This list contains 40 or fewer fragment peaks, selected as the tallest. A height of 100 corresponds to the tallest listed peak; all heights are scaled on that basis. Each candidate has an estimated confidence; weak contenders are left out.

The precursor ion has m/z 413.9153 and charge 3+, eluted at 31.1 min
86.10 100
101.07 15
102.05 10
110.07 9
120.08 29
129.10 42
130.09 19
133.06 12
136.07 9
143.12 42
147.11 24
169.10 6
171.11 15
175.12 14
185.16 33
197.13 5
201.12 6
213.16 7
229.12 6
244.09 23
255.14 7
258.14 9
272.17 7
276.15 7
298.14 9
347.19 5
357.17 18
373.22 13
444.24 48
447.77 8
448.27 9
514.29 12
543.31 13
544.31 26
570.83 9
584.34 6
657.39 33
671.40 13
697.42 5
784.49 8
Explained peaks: imm L/I at 86.10; imm Q at 101.07; imm E at 102.05; y_1-H2O at 129.10; y_1-NH3 at 130.09; y_1 at 147.11; PA internal at 169.10; a_2 at 185.16; VP internal at 197.13; LD-CO internal at 201.12; b_2 at 213.16; LD internal at 229.12; DQ internal at 244.09; y_2-H2O at 258.14; y_2 at 276.15; PAE internal at 298.14; y_3 at 347.19; LDQ internal at 357.17; y_4 at 444.24; y_8-H2O++ at 447.77; y_8-NH3++ at 448.27; y_9++ at 514.29; y_5 at 543.31; y_10++ at 570.83; y_6 at 671.40; b_6 at 697.42; y_7 at 784.49
Best candidate: VLDQLKVPAEK
Estimated confidence: secure, 99%
Mods: none
Protein: Methylthioribose-1-phosphate isomerase (PHATRDRAFT_23811, B7GD47)
Taxon: Phaeodactylum tricornutum

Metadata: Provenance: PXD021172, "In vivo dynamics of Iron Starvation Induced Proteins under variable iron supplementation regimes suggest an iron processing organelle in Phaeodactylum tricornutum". Biological source: Phaeodactylum tricornutum. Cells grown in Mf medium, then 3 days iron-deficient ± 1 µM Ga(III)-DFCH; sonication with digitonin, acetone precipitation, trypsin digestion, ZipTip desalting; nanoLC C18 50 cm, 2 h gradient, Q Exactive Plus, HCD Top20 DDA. Recorded for this sample: material: cells. The proteins underwent trypsin digestion. Tandem mass spectra were obtained on Q Exactive Plus.